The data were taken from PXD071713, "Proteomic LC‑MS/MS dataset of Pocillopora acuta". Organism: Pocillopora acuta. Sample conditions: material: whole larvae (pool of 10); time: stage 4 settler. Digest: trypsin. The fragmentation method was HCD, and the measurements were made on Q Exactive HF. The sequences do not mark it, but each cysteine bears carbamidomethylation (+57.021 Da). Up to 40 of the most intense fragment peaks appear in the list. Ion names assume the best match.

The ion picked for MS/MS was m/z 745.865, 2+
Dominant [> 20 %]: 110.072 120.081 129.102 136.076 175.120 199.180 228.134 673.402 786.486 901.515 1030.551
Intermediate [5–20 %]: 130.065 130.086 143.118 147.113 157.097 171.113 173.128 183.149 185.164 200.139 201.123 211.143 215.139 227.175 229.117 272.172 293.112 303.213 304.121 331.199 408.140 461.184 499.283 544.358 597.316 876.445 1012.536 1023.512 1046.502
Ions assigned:
y1	175.120
y2	303.213
y4	544.358
y5	673.402
y6	786.486
y7	901.515
y8	1030.551
y9++	597.316
b3	461.184
internal-YED	408.140
Y immonium	136.076
ID: [-17.0265]-QWYEDLEQIKR
ID confidence: 99%
Lower-ranked matches: none found
Modified residues: cyclisation to pyroglutamate on the N-terminus; Explained intensity: 39%; Backbone bonds with an ion: 8 of 10; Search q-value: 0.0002; Measured neutral mass: 1489.715 Da